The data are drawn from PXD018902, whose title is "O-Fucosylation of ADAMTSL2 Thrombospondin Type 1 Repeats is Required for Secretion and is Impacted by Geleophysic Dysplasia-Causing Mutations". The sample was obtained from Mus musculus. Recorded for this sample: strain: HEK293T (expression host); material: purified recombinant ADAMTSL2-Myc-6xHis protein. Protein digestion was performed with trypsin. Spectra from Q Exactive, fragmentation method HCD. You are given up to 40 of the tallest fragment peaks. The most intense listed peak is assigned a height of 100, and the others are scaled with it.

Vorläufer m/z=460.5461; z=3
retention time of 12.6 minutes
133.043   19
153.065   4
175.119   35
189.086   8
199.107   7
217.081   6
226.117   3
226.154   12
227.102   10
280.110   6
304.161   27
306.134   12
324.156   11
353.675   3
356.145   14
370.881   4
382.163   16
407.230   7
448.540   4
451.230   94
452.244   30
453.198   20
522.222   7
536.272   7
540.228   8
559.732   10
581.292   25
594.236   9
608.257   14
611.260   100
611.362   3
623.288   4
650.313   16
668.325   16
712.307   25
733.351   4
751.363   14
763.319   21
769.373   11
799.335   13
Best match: KPPEESTC[Carbamidomethyl]FER - 99%
Mods: carbamidomethylation on C8
Calculated mass: 1378.6187 Da
Organism: Mus musculus
Observed mass: 1378.616 Da
Stretches of unproven order: K1-P2, P3-E5
Marked peaks:
133.043   19 = imm(C(cam))
153.065   4 = none
175.119   35 = y1
189.086   8 = ST internal
199.107   7 = PE-28 internal
217.081   6 = ES internal
226.117   3 = y3^2
226.154   12 = b2
227.102   10 = PE internal
280.110   6 = none
304.161   27 = y2
306.134   12 = y4^2
324.156   11 = PPE internal
353.675   3 = none
356.145   14 = PEE internal
370.881   4 = none
382.163   16 = none
407.230   7 = none
448.540   4 = none
451.230   94 = y3
452.244   30 = none
453.198   20 = PPEE internal
522.222   7 = none
536.272   7 = none
540.228   8 = PPEES internal
559.732   10 = none
581.292   25 = b5
594.236   9 = y4-17
608.257   14 = none
611.260   100 = y4
611.362   3 = none
623.288   4 = none
650.313   16 = b6-18
668.325   16 = b6
712.307   25 = y5
733.351   4 = none
751.363   14 = b7-18
763.319   21 = none
769.373   11 = b7
799.335   13 = y6